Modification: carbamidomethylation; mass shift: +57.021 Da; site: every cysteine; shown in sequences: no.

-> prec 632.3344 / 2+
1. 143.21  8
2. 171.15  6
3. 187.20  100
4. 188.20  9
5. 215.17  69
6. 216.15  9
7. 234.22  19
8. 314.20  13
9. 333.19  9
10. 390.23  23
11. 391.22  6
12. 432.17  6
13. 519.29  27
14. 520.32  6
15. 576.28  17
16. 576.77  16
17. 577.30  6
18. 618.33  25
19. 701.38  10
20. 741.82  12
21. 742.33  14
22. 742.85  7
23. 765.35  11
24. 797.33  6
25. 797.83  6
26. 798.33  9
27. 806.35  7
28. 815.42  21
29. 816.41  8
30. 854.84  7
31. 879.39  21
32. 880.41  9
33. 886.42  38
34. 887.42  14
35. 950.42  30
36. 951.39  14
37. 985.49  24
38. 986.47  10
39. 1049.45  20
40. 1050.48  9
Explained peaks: y2 (234.22); y3 (333.19); y4 (390.23); y5 (519.29); y6 (618.33); y7 (765.35); y8 (879.39); y9 (950.42); y10 (1049.45); b2 (215.17); b3 (314.20); a2 (187.20); y4 M+1 (391.22); y5 M+1 (520.32); y8 M+1 (880.41); y9 M+1 (951.39); y10 M+1 (1050.48)
Sequence: TLVANM[Oxidation]VEGVSK
Certainty: confident, 99%
Modifications: oxidation on M6 | Elemental formula: C53H94N14O19S | Calculated mass: 1262.6540 Da | Share of listed intensity explained: 60% | Cleavages seen: 9 of 11 | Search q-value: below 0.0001 | Measured neutral mass: 1262.654 Da | Order not fixed by the main ion series: T1-L2, S11-K12

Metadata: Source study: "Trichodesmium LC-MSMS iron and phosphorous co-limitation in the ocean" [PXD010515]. Taxonomy: Trichodesmium erythraeum IMS101. The sample: strain: IMS101. Proteins were cut into peptides with trypsin. Measured on Orbitrap Fusion. Low-resolution MS/MS; allow 0.5 m/z on fragment masses.